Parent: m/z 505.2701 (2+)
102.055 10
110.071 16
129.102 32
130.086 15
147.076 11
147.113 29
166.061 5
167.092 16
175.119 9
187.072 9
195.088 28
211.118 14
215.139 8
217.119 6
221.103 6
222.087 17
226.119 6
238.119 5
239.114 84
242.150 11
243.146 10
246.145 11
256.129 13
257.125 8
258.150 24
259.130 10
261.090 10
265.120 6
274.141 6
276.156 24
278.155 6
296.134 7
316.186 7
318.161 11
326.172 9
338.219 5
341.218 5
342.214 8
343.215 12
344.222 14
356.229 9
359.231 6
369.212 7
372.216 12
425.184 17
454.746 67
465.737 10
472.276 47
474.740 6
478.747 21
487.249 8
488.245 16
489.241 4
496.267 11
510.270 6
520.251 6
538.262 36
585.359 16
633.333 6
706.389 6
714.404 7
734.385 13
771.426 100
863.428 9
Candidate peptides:
1. THGELPVEK: 0.99
Modifications: none
Precursor error: +1.6 ppm
Matched intensity: 65%
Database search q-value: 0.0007
Observed mass: 1008.526 Da
Peptide ends: one end was not made by the enzyme
Fragment matches:
102.055,E immonium
110.071,H immonium
129.102,y_1-H2O
130.086,y_1-NH3
147.113,y_1
167.092,int. HG-CO
187.072,int. GE
195.088,int. HG
211.118,a_2
221.103,b_2-H2O
239.114,b_2
259.130,y_2-NH3
276.156,y_2
296.134,b_3
318.161,b_6++
326.172,int. PVE
454.746,y_8++
472.276,y_4
496.267,precursor-H2O++
510.270,a_5
520.251,b_5-H2O
538.262,b_5
585.359,y_5
706.389,a_7
714.404,y_6
734.385,b_7
771.426,y_7
863.428,b_8

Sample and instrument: Conditions of this sample: organism: Desulfofundulus kuznetsovii; strain: TPOSR; material: cells; genotype: wild type; treatment: electron donor: butanol; dose: 5 mM; medium: sulfate basal medium with cobalt and vitamin B12; time: mid-exponential phase; setting: 55 °C. The proteins were cleaved with trypsin. Instrument and fragmentation method: Orbitrap Exploris 480, HCD.